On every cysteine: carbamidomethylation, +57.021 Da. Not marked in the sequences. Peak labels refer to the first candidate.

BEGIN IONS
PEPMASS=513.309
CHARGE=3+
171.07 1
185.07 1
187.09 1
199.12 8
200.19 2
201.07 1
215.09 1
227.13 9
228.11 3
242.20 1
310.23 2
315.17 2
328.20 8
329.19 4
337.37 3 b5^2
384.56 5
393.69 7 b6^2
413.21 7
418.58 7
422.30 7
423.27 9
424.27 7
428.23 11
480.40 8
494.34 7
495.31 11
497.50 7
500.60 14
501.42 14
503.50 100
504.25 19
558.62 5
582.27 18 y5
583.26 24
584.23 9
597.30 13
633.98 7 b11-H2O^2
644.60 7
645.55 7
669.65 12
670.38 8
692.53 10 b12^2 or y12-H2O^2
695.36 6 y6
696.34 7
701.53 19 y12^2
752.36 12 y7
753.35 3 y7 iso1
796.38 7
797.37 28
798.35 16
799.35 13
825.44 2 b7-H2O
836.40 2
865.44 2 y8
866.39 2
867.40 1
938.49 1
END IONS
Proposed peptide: K[+8.0142]LR[+10.0083]QELGICPAVK[+8.0142]
Match probability: 99%
Close rivals: none close
Modifications: a heavy SILAC label on K1, a heavy SILAC label on R3 and a heavy SILAC label on K13; Chemical formula: C48[13C]18H118N12[15N]8O18S; Matched intensity: 17%; Bonds covered: 5 of 12; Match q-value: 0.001; From protein: Multifunctional protein CAD (CAD, P27708); Precursor neutral mass: 1536.905 Da

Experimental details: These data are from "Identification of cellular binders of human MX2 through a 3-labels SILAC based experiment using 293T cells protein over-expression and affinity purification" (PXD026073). The biological source of the sample is Homo sapiens. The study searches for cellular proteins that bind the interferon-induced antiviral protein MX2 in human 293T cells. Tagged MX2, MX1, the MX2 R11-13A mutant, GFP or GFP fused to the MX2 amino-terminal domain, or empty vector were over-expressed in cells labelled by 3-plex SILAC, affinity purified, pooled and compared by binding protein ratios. enzyme=trypsin. MS instrument: LTQ Orbitrap Velos. MS2 resolution: low (0.5 m/z tolerance).